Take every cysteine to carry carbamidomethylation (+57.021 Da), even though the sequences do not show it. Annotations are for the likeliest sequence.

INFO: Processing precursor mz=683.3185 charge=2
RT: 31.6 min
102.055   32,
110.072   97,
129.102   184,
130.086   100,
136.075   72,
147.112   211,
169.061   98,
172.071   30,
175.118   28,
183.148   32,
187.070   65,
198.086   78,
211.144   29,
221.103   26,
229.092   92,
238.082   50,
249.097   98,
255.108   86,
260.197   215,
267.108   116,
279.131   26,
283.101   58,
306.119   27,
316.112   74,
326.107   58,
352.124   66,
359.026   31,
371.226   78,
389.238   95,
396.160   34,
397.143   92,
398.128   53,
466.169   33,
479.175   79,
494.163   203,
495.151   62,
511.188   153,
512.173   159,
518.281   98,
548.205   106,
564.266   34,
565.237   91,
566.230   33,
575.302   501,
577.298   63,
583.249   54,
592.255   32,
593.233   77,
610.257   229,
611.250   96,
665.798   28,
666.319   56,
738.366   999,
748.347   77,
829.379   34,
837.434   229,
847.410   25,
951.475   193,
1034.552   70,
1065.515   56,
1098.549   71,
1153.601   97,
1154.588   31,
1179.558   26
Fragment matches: 102.055 a1 | 129.102 y1-H2O | 130.086 y1-NH3 | 136.075 immonium Y | 147.112 y1 | 169.061 b2-H2O | 172.071 int. GN | 187.070 b2 | 229.092 int. NN | 260.197 y2 | 283.101 b4-H2O | 316.112 int. GEE | 371.226 y3-H2O | 389.238 y3 | 397.143 b5-H2O | 398.128 b5-NH3 | 479.175 int. YGEE | 511.188 b6-H2O | 512.173 b6-NH3 | 518.281 y4 | 575.302 y5 | 610.257 b7-H2O | 738.366 y6 | 837.434 y7 | 951.475 y8 | 1065.515 y9 | 1179.558 y11
Potential peptides:
#1 EGGGNNVYGEEIK (99%)
Formula: C57H88N16O23; Theoretical neutral mass: 1364.6208 Da; Error: +1.2 ppm; Share of listed intensity explained: 65%; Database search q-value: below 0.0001; From protein: Glutathione synthetase (100119189, A0A7M7QND2); Residues: 371-383; Species: Nasonia vitripennis; Measured neutral mass: 1364.622 Da; Residues whose order the peaks leave open: E1-G2

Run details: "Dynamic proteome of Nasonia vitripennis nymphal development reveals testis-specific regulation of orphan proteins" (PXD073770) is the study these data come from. Species: Nasonia vitripennis. Proteolysis: trypsin. Instrument of acquisition: Q Exactive HF.